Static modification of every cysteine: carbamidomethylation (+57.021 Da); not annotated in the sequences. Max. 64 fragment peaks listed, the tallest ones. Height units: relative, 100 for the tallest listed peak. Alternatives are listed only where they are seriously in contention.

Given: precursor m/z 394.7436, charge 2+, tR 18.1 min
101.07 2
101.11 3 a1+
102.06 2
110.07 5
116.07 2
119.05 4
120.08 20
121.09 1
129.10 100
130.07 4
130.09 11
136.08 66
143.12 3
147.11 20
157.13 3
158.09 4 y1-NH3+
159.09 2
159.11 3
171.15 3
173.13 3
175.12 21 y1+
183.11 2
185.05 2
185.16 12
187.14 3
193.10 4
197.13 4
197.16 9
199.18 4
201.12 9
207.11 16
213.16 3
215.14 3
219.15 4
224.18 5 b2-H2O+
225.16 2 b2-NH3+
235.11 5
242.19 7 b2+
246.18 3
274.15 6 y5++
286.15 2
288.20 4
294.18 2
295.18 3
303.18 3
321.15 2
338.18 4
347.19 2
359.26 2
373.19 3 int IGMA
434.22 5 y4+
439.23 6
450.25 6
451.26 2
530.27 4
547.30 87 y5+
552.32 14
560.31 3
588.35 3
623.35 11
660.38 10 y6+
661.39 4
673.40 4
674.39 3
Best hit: KLIGMAR (95%)
Modifications: none | Theoretical neutral mass: 787.4738 Da | Intensity explained: 27% | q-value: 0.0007 | Neutral mass: 787.473 Da

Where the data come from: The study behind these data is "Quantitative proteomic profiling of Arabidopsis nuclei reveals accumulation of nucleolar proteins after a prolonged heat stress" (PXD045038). The sample was obtained from Arabidopsis thaliana. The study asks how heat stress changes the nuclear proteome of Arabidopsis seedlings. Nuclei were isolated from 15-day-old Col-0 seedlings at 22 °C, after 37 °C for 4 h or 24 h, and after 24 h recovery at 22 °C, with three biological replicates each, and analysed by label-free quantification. Recorded for this sample: strain: Col-0; material: seedling nuclei; time: 15-day-old seedlings; medium: MS medium with 1% sucrose; extract: nuclear protein extract. The proteins underwent trypsin digestion. Source instrument: Q Exactive Plus.